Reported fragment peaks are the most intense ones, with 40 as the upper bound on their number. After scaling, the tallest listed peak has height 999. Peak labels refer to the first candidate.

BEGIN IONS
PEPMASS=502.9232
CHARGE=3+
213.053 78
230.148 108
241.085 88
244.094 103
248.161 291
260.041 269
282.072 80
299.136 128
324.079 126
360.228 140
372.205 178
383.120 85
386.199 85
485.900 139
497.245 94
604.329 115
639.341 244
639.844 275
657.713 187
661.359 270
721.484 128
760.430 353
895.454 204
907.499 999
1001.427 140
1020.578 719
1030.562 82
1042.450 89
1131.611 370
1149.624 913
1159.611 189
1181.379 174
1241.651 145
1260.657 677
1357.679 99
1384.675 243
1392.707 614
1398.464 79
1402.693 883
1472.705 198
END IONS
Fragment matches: 248.161 y2, 604.329 y5, 760.430 y6, 907.499 y7, 1020.578 y8, 1149.624 y9, 639.341 y10++, 1392.707 y11, 230.148 y2-H2O, 372.205 y6-NH3++, 1131.611 y9-H2O, 1260.657 y10-NH3, 497.245 precursor-NH3+++, 244.094 int DQ, 639.844 y10++ 13C
First choice: NDQELFRNELTK
Est. probability: 99%
Mods: none
Chemical formula: C64H103N19O23
Calculated monoisotopic mass: 1505.7474 Da
Intensity explained: 58%
Order not fixed by the main ion series: N8-L10, T11-K12

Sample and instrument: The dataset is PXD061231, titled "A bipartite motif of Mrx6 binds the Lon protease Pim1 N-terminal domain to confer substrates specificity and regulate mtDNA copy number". The sample is from Saccharomyces cerevisiae. Sample conditions: material: mitochondria. Proteins were digested with trypsin. The instrument in this experiment was impact II. The software merged each recognised isotope cluster into one peak at charge 1.